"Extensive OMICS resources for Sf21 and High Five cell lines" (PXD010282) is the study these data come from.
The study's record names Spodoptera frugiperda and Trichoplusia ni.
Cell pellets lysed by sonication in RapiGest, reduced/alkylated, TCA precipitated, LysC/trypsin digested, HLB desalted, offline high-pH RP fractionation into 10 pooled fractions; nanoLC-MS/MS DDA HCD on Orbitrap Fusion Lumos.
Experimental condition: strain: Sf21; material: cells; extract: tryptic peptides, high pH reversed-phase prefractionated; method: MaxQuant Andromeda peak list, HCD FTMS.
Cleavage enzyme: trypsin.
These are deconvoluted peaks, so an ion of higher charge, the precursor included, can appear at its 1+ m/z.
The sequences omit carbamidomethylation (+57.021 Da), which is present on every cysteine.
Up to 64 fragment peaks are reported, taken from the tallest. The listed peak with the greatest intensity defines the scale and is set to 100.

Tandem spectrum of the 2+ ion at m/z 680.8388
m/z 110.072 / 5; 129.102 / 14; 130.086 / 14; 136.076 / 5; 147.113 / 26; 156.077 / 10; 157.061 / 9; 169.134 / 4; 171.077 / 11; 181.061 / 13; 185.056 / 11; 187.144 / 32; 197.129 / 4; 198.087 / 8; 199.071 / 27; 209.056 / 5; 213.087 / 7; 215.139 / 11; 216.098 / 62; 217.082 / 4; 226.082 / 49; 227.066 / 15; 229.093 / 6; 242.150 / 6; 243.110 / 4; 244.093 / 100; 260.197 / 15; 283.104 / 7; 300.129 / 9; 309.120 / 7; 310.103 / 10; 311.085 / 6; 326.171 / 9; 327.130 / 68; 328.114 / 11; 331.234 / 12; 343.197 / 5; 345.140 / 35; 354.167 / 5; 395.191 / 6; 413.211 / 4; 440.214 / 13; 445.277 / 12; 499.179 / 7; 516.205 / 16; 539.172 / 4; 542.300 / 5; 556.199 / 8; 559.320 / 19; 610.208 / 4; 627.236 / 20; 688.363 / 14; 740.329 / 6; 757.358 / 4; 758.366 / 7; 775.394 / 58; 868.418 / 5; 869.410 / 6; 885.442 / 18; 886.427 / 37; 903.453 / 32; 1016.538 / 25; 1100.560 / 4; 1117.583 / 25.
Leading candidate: NETLQSENNALK (99%)
Mods: none
Formula: C55H93N17O23
Theoretical neutral mass: 1359.6630 Da
Mass error: +0.0 ppm
Share of listed intensity explained: 78%
Cleavages seen: 10 of 11
Precursor neutral mass: 1359.663 Da
Assigned peaks:
147.11 → y(1) +K
260.20 → y(2) +L
331.23 → y(3) +A
445.28 → y(4) +N
559.32 → y(5) +N
688.36 → y(6) +E
775.39 → y(7) +S
903.45 → y(8) +Q
1016.54 → y(9) +L
1117.58 → y(10) +T
244.09 → b(2) +NE
345.14 → b(3) +T
129.10 → y(1)-H2O
130.09 → y(1)-NH3
758.37 → y(7)-NH3
885.44 → y(8)-H2O
886.43 → y(8)-NH3
1100.56 → y(10)-NH3
226.08 → b(2)-H2O
227.07 → b(2)-NH3
327.13 → b(3)-H2O
328.11 → b(3)-NH3
440.21 → b(4)-H2O
216.10 → a(2)
187.14 → internal TL-CO
197.13 → internal TL-H2O
199.07 → internal SE-H2O
215.14 → internal TL
217.08 → internal SE
229.09 → internal NN
242.15 → internal LQ
300.13 → internal NNA
343.20 → internal TLQ
413.21 → internal NNAL